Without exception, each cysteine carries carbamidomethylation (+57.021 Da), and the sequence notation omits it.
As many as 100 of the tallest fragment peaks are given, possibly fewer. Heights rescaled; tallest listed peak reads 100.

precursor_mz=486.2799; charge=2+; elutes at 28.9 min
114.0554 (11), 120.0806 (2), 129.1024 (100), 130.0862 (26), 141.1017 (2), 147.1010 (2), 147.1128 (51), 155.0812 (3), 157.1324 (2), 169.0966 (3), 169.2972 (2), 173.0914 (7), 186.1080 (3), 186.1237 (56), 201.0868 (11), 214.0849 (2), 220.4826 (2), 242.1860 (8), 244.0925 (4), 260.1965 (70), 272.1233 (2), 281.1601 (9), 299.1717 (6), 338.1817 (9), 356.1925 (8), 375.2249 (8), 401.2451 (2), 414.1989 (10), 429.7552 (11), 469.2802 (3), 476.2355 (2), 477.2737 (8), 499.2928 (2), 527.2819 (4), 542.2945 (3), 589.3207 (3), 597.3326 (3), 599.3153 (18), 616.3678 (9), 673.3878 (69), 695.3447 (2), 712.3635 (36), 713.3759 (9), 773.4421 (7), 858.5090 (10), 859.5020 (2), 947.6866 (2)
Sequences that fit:
#1 [Acetyl]-AGKGLQDLK	0.99
Modified residues: acetylation on the N-terminus | Theoretical neutral mass: 970.5447 Da | Precursor error: +0.5 ppm | From protein: Adiposis regulatory factor (ADIRF, A0A8C0R9M3) | Location: 2-10
Peak assignments: b1 at 114.0554 | y1-H2O at 129.1024 | y1-NH3 at 130.0862 | y1 at 147.1128 | int(GK) at 186.1237 | y2-H2O at 242.1860 | int(QD) at 244.0925 | y2 at 260.1965 | b3-H2O at 281.1601 | b3 at 299.1717 | b4-H2O at 338.1817 | b4 at 356.1925 | y3 at 375.2249 | y7^2+ at 401.2451 | int(GLQD) at 414.1989 | y8^2+ at 429.7552 | b5 at 469.2802 | p-H2O^2+ at 477.2737 | b6 at 597.3326 | y5 at 616.3678 | y6 at 673.3878 | b7-NH3 at 695.3447 | b7 at 712.3635 | y8 at 858.5090

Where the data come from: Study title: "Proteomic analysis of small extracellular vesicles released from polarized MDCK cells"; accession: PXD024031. Sampled organism(s): Canis lupus familiaris. Conditions of this sample: strain: MDCK; material: small extracellular vesicles (100,000 g pellet) from conditioned medium; medium: culture medium without fetal bovine serum. The digesting enzyme was trypsin. Measurements were performed with Q Exactive as the instrument.